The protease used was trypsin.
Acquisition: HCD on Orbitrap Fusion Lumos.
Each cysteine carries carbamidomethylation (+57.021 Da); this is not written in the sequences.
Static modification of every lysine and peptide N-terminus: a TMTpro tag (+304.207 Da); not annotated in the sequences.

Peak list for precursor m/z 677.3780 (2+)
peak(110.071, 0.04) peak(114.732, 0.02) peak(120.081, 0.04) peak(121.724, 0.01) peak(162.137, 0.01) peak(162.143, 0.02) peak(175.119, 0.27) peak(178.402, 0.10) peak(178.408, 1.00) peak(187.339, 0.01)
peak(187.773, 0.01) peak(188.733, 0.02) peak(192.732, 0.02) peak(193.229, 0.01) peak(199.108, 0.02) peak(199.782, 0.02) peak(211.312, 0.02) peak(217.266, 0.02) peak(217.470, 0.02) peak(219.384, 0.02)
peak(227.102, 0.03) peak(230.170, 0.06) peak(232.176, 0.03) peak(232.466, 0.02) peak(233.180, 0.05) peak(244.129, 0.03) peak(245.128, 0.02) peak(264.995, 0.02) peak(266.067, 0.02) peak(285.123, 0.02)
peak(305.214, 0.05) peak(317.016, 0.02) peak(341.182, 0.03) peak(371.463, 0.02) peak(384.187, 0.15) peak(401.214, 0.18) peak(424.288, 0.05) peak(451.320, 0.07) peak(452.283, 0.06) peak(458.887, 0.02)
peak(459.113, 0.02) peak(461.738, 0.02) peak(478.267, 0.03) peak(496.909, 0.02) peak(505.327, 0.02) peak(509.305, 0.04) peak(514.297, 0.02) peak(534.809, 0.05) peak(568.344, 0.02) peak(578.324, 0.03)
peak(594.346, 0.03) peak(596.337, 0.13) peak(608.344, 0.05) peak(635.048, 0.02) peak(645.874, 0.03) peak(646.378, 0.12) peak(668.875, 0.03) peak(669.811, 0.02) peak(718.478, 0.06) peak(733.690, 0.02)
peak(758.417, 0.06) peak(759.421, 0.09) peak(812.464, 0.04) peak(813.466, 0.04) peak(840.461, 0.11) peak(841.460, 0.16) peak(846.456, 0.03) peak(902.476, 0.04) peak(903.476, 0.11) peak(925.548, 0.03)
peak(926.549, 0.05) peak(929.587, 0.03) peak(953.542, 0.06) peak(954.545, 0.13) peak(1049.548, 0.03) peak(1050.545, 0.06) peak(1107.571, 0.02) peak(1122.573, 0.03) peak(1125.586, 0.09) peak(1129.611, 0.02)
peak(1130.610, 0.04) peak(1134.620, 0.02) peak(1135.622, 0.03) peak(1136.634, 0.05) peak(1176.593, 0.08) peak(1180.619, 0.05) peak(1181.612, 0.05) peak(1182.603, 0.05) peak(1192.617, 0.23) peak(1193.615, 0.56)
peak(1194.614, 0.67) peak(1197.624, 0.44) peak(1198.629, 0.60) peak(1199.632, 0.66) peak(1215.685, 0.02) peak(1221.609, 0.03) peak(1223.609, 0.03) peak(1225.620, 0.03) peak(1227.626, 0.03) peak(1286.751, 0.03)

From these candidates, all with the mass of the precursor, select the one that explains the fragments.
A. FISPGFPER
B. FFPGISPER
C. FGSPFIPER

Choice C, FGSPFIPER.

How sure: 98%
Fragment matches: 175.119 = y1; 401.214 = y3; 514.297 = y4; 758.417 = y6; 902.476 = y8; 452.283 = b1; 509.305 = b2; 596.337 = b3; 840.461 = b5; 953.542 = b6; 384.187 = y3-NH3; 578.324 = b3-H2O; 424.288 = a1; 568.344 = a3; 812.464 = a5; 925.548 = a6; 120.081 = imm. F; 305.214 = tag ion; 813.466 = a5 iso1